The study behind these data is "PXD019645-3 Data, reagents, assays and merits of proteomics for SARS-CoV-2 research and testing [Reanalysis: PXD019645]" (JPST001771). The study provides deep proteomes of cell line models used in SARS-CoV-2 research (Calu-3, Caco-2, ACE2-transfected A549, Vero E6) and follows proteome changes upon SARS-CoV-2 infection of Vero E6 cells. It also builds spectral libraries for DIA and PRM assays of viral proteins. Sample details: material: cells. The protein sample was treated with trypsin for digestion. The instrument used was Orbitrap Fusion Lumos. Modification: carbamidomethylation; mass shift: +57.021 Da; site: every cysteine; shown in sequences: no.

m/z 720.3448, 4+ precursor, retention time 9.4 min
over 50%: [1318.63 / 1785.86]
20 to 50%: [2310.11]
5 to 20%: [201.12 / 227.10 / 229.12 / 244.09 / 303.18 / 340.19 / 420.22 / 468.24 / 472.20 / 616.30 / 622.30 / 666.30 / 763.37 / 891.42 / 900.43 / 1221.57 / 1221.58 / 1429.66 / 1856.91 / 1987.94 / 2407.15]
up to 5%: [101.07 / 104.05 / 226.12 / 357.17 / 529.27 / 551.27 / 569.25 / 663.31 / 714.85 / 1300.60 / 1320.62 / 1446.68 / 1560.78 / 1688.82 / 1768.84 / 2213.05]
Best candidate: DLQDPPPQMAPEIQPPSHHFSPEQR
Confidence: very strong
Modified residues: none | Chemical formula: C126H188N36O40S | Cleavages seen: 15 of 24 | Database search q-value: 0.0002 | Observed mass: 2877.350 Da | Order not fixed by the main ion series: D1-L2, Q3-D4, P7-Q8, E12-I13, P16-H18, H19-F20, P22-E23, Q24-R25
Interpreted peaks: {"1318.63": "y11", "1785.86": "y15", "2310.11": "y20", "201.12": "a2", "1429.66": "y12-NH3", "2407.15": "y21", "900.43": "y7", "420.22": "internal PPPQ", "227.10": "internal PE", "891.42": "b8", "1221.58": "y10", "244.09": "internal QD", "468.24": "internal PEIQ", "1856.91": "y16", "340.19": "internal PEI", "616.30": "y5", "229.12": "b2", "666.30": "b6", "303.18": "y2", "1987.94": "y17", "622.30": "internal PPPQMA", "472.20": "b4", "2213.05": "y19", "104.05": "M immonium", "101.07": "Q immonium", "226.12": "internal PQ", "529.27": "y4", "1768.84": "y15-NH3", "1688.82": "y14", "569.25": "b5", "1446.68": "y12", "714.85": "y12-H2O++", "1300.60": "y11-H2O"}